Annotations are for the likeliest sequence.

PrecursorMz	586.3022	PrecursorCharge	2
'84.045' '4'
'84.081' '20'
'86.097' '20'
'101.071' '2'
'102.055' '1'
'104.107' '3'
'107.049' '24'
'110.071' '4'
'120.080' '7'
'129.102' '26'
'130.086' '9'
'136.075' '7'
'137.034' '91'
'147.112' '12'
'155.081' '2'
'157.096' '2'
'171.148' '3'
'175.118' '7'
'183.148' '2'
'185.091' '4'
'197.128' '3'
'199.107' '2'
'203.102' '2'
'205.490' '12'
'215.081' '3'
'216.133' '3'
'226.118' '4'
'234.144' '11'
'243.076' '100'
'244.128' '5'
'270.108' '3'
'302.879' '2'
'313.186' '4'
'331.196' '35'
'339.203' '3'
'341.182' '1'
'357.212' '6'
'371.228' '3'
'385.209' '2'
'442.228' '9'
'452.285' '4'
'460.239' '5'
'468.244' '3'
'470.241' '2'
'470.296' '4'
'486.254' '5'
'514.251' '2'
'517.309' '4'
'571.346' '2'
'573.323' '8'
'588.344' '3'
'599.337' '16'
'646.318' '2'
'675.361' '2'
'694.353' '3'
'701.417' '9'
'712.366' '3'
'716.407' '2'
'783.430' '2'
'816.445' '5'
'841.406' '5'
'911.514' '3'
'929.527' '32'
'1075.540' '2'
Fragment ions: nothing assigned
Top candidate: none found
Precursor neutral mass: 1170.590 Da

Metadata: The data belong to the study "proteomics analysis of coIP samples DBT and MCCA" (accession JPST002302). In terms of species, the sample is from Mus musculus. The proteins had been digested by trypsin. Spectra were recorded on Q Exactive using HCD fragmentation.